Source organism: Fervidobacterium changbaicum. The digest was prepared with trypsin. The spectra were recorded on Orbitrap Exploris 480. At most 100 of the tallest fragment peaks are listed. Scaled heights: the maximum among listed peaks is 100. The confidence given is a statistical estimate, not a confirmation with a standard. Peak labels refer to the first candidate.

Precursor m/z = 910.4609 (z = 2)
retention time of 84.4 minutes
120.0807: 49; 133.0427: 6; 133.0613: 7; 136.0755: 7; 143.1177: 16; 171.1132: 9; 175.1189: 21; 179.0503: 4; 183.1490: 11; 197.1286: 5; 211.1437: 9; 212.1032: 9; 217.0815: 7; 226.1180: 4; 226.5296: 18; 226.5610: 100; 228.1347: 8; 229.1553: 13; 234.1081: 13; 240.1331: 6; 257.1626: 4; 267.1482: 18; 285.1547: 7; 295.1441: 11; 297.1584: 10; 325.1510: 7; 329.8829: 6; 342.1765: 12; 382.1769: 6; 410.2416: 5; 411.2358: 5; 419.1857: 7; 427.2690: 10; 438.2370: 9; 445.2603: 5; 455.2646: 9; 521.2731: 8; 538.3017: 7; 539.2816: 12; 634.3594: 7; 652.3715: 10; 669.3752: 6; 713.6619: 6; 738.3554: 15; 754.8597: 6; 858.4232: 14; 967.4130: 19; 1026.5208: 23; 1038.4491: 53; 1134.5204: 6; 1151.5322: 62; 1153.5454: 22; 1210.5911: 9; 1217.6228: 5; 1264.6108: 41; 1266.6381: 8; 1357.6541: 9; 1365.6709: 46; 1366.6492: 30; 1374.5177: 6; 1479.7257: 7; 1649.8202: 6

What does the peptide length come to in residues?
17 amino acid residues.

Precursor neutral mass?
The calculation (m/z − 1.00728) × 2 returns 1818.907 Da.

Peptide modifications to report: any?
No reportable modification.

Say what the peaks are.
175.12 (y1), 419.19 (y3), 738.36 (y6), 967.41 (y8), 1038.45 (y9), 1151.53 (y10), 1264.61 (y11), 1365.67 (y12), 1649.82 (y15), 171.11 (b2), 228.13 (b3), 342.18 (b4), 455.26 (b5), 1134.52 (y10-NH3), 325.15 (b4-NH3), 438.24 (b5-NH3), 538.30 (b6-H2O), 539.28 (b6-NH3), 652.37 (b7-NH3), 143.12 (a2), 427.27 (a5), 217.08 (internal DT), 285.15 (internal IGN), 120.08 (immonium F)

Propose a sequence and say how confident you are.
  GIGNLTIIANDTAFEDR [confident, 99%]

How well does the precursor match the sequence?
Using the theoretical m/z of 910.4629, one obtains an error of -2.2 ppm.

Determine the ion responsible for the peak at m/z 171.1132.
m/z 171.1132 is assigned as b2, that is, the first 2 residues (GI), charge 1+.